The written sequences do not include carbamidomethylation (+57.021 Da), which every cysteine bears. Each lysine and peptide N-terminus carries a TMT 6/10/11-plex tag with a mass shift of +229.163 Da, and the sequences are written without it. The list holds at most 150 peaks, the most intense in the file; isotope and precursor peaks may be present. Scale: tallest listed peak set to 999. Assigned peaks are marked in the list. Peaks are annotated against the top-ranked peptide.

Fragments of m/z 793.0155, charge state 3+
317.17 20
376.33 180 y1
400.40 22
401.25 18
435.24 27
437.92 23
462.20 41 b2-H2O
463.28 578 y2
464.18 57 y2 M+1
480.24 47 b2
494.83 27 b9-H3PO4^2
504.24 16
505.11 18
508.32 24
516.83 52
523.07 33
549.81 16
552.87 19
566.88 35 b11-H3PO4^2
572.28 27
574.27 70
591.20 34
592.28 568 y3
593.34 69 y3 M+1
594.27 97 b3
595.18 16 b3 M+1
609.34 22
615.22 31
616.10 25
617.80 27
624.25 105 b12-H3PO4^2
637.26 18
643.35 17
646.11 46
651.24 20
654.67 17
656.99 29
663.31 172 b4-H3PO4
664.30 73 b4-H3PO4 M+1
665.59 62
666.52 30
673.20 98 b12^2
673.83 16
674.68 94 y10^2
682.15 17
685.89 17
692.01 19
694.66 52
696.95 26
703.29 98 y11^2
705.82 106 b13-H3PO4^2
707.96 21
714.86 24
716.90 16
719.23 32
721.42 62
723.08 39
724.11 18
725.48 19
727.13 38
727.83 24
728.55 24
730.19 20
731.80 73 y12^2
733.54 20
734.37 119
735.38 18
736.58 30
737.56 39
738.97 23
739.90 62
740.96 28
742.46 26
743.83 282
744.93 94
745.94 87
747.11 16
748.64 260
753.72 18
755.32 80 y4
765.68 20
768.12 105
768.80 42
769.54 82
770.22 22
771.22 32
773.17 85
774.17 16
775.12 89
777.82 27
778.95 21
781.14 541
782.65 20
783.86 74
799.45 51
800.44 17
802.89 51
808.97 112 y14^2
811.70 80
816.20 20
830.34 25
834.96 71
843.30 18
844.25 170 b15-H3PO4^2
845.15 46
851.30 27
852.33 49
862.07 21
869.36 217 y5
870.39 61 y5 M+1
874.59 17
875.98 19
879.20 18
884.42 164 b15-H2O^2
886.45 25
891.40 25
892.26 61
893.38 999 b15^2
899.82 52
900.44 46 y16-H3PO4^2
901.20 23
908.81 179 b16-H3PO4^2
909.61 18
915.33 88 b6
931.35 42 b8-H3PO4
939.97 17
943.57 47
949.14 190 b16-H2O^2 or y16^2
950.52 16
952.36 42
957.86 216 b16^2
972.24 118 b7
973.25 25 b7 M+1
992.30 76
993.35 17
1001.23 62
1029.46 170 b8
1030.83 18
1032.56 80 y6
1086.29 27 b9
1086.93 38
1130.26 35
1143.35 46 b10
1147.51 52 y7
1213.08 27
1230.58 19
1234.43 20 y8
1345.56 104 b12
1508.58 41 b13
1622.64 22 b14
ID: SYNS(ph)PGGGGGSDYNYESK (confident)
Calculated mass: 2376.0313 Da | Mass error: -2.8 ppm | Explained intensity: 55% | Bond coverage: 15 of 17 | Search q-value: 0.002 | Protein's organism: Homo sapiens | Residues the ladder does not order: S1-Y2, P5-G6

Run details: The sample is from Homo sapiens. The study examines how short (3 h) amino acid withdrawal remodels the phosphoproteome of cytosolic and nuclear fractions of HEK293T cells. Fractionated samples from fed and starved cells were combined by TMT labelling, enriched for phosphopeptides and split into high-pH fractions. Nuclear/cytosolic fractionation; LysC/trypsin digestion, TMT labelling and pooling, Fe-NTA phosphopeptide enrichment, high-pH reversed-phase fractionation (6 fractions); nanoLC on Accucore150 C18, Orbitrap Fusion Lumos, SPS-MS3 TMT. The sample: strain: HEK293T; material: cells; extract: phosphopeptide enrichment (Fe-NTA); fraction: 4. The peptides come from proteins digested with trypsin. MS2 spectra: CID, acquired on Orbitrap Fusion Lumos. MS2 resolution: low (0.5 m/z tolerance).